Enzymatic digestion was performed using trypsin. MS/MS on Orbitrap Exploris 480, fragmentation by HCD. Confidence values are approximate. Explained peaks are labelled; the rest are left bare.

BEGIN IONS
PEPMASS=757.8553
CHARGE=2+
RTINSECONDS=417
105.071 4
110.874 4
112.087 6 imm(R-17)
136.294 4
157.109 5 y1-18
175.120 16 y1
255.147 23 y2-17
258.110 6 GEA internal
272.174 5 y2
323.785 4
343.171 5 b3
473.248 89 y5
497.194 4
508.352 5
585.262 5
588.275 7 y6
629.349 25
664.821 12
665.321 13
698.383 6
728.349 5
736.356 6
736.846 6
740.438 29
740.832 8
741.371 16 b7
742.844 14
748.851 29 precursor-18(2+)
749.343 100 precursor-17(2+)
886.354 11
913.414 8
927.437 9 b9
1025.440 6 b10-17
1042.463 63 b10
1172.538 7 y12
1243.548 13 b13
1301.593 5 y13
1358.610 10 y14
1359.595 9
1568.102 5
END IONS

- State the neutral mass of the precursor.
  Neutral mass: 1513.696 Da; formula: (m/z − 1.00728) × 2.

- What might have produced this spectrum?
  RGEAAQQGEDGGSPR
Confidence in the match: 99%

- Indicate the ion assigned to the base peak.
  mz=749.343; ion=precursor-17(2+); description=the whole peptide after loss of ammonia

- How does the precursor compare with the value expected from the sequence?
  The expected m/z is 757.8507, making the error +6.0 ppm.

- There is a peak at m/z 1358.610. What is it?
  The peak at m/z 1358.610 is assigned to y14, which represents the last 14 residues (GEAAQQGEDGGSPR), charge 1+.